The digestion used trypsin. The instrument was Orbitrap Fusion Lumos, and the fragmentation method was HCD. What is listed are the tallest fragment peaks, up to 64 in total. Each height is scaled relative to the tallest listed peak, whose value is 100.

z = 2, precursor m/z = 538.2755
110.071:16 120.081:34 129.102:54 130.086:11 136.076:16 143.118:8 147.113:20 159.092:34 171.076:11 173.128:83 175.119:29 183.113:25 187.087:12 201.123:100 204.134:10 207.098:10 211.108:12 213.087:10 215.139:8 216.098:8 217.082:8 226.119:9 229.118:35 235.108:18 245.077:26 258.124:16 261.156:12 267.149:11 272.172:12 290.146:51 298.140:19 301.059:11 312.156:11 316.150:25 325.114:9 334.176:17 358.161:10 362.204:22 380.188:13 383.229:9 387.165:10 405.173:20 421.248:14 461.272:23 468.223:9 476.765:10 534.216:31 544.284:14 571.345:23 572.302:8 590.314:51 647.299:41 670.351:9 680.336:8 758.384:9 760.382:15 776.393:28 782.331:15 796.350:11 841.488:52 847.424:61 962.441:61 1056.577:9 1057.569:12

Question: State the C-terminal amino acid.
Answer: It is lysine (K).

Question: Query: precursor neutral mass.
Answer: From (m/z − 1.00728) × 2 we get 1074.536 Da.

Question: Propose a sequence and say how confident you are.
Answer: EVAWEVTNK, probability 0.99

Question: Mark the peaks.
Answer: 129.102 y1-H2O, 130.086 y1-NH3, 147.113 y1, 159.092 Imm-W, 201.123 a2, 211.108 b2-H2O, 229.118 b2, 261.156 y2, 362.204 y3, 380.188 y6-NH3^2+, 387.165 int(AWE), 461.272 y4, 468.223 b4-H2O, 572.302 y5-H2O, 590.314 y5, 758.384 y6-H2O, 776.393 y6, 847.424 y7